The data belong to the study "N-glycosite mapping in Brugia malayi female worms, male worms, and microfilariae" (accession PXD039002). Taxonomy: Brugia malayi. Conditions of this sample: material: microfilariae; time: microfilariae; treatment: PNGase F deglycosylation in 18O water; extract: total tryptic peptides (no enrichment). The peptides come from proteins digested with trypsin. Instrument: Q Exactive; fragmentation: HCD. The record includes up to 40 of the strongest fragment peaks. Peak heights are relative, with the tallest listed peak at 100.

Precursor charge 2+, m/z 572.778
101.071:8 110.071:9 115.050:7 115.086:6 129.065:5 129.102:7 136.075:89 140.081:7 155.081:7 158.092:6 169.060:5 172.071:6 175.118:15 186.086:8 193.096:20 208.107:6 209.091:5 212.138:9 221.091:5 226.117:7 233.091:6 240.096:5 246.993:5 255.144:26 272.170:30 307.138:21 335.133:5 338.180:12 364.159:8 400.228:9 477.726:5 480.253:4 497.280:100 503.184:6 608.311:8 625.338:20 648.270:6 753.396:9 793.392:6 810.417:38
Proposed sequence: GGGYGQQPGAPR
Est. probability: 0.99
Chemical formula: C48H73N17O16 | Protein: Bm8725 (Bm8725, Q6RCM3) | Residues: 22-33 | Organism: Brugia malayi | Neutral mass: 1143.541 Da | Cleavage: one end was not made by the enzyme | Order not fixed by the main ion series: G9-A10
Matched peaks:
101.071 8 imm. Q
110.071 9 ?
115.050 7 b2+
115.086 6 ?
129.065 5 int GA
129.102 7 ?
136.075 89 imm. Y
140.081 7 ?
155.081 7 int PG
158.092 6 y1-NH3+
169.060 5 ?
172.071 6 b3+
175.118 15 y1+
186.086 8 int GQ
193.096 20 int GY-CO
208.107 6 ?
209.091 5 ?
212.138 9 ?
221.091 5 int GY
226.117 7 int QP
233.091 6 ?
240.096 5 ?
246.993 5 ?
255.144 26 y2-NH3+
272.170 30 y2+
307.138 21 a4+
335.133 5 b4+
338.180 12 ?
364.159 8 ?
400.228 9 y4+
477.726 5 ?
480.253 4 y5-NH3+
497.280 100 y5+
503.184 6 b6-NH3+
608.311 8 y6-NH3+
625.338 20 y6+
648.270 6 b7+
753.396 9 y7+
793.392 6 y8-NH3+
810.417 38 y8+